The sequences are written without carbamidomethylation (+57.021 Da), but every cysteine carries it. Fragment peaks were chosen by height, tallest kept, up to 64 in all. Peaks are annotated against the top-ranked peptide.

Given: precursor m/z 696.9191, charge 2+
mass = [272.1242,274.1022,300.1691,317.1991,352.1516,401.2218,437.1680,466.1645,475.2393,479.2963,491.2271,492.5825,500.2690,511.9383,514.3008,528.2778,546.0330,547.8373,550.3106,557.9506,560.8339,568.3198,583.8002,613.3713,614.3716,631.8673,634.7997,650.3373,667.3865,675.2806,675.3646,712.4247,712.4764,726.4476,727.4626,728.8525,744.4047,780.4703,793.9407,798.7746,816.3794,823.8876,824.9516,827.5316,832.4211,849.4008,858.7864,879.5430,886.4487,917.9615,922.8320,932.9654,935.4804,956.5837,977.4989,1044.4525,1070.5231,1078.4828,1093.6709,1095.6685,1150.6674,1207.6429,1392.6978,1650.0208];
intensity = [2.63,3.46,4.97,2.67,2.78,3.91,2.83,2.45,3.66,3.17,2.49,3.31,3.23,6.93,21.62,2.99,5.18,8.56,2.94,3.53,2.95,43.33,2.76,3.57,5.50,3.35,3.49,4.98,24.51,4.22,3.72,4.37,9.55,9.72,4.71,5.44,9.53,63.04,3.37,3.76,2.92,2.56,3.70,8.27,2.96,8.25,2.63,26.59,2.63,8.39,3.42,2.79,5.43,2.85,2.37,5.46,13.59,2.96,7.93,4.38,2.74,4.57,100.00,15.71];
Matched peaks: y5 568.3198, y6 +V 667.3865, y7 +L 780.4703, y8 +V 879.5430, y9 +K(+86.04) 1093.6709, b2 +IW 300.1691, b3 +K(+86.04) 514.3008, b4 +V 613.3713, b5 +L 726.4476, y10-NH3^2 631.8673
Match: IWK(+86.04)VLVPQAPR (fairly confident)
Formula: C67H109N17O15
Calculated mass: 1391.8289 Da
Mass error: -3.8 ppm
Matched intensity: 38%
From protein: Alpha-1,6-mannosyl-glycoprotein 2-beta-N-acetylglucosaminyltransferase (Mgat2, Q921V5)
Protein's organism: Mus musculus
Observed mass: 1391.824 Da
Order not fixed by the main ion series: I1-W2, P7-R11

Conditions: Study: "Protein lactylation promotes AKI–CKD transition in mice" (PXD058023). Source organism: Mus musculus. Experimental condition: material: kidney. The digest was prepared with trypsin. For these measurements the instrument was timsTOF Pro. Fragment m/z values are singly charged equivalents where a charge could be assigned, and as recorded otherwise.